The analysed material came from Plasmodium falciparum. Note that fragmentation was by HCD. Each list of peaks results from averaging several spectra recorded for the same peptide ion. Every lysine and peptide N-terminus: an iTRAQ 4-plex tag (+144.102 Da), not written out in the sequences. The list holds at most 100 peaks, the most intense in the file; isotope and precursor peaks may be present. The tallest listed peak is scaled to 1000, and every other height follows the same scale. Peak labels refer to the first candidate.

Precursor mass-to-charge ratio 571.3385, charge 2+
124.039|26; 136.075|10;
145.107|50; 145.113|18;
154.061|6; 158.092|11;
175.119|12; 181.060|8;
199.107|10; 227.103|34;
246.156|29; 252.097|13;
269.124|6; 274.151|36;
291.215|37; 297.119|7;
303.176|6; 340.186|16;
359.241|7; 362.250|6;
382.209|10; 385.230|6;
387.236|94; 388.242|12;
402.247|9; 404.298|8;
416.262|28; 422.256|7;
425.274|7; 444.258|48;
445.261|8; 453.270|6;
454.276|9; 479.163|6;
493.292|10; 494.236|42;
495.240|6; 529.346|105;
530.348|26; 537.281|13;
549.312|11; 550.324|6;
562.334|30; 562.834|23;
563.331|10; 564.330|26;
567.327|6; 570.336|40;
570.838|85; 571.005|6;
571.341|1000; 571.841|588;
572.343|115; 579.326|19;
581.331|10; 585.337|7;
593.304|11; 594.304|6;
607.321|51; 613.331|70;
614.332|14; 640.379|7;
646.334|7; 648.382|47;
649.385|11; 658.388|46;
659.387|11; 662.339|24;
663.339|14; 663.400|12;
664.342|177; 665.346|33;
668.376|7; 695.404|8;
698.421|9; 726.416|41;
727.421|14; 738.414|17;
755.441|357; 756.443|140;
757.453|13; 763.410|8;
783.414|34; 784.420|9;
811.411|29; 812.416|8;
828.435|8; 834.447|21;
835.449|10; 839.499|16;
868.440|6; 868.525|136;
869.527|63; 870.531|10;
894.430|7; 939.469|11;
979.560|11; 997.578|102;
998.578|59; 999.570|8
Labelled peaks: 145.107 = cleaved tag, 158.092 = y1-17, 175.119 = y1, 199.107 = int. PE-28, 227.103 = int. PE, 246.156 = a1, 274.151 = b1, 303.176 = y2, 340.186 = int. LPE, 359.241 = a2, 387.236 = b2, 388.242 = b2 iso1, 416.262 = y3, 453.270 = int. LPEL, 529.346 = y4, 530.348 = y4 iso1, 562.334 = prec-18^2, 562.834 = prec-18^2 iso1, 563.331 = prec-18^2 iso2, 571.341 = prec^2, 571.841 = prec^2 iso1, 572.343 = prec^2 iso2, 581.331 = int. PELLQ, 585.337 = a4, 613.331 = b4, 614.332 = b4 iso1, 640.379 = y5-18, 658.388 = y5, 659.387 = y5 iso1, 698.421 = a5, 726.416 = b5, 727.421 = b5 iso1, 738.414 = y6-17, 755.441 = y6, 756.443 = y6 iso1, 757.453 = y6 iso2, 839.499 = b6, 868.525 = y7, 869.527 = y7 iso1, 870.531 = y7 iso2
Assignment: ELPELLQR (confidence 99%)
PTMs: only the fixed ones
Chemical formula: C48[13C]3H88N13[15N]O15
Explained intensity: 72%
Bond coverage: 7 of 7
Order not fixed by the main ion series: none